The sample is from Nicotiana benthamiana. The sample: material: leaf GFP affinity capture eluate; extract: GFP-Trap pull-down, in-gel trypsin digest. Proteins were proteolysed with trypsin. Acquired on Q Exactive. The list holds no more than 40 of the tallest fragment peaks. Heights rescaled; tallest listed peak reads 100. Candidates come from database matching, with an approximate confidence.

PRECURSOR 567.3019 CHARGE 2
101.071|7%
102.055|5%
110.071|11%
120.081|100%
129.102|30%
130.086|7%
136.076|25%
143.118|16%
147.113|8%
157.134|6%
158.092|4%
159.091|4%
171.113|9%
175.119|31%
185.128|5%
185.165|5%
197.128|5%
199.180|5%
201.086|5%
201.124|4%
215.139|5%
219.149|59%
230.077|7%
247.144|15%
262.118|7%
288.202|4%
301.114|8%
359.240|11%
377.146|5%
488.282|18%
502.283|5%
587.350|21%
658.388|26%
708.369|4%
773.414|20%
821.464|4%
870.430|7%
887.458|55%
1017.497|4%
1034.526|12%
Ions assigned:
m/z 175.119: y1 +R
m/z 288.202: y2 +L
m/z 359.240: y3 +A
m/z 488.282: y4 +E
m/z 587.350: y5 +V
m/z 658.388: y6 +A
m/z 773.414: y7 +D
m/z 887.458: y8 +N
m/z 1034.526: y9 +F
m/z 247.144: b2 +VF
m/z 158.092: y1-NH3
m/z 870.430: y8-NH3
m/z 1017.497: y9-NH3
m/z 219.149: a2
m/z 143.118: AV-CO internal
m/z 157.134: AL-CO internal
m/z 171.113: AV internal
m/z 185.128: AL internal
m/z 201.086: EA internal
m/z 230.077: ND internal
m/z 262.118: FN internal
m/z 301.114: NDA internal
m/z 377.146: FND internal
m/z 102.055: imm E
m/z 120.081: imm F
Assignment: VFNDAVEALR
How sure: 99%
Lower-ranked matches: -
Modified residues: none | Calculated monoisotopic mass: 1132.5877 Da | Precursor mass error: +1.4 ppm | Intensity explained: 78% | Backbone bonds with an ion: 9 of 9 | Neutral mass: 1132.589 Da | Order taken from the database: none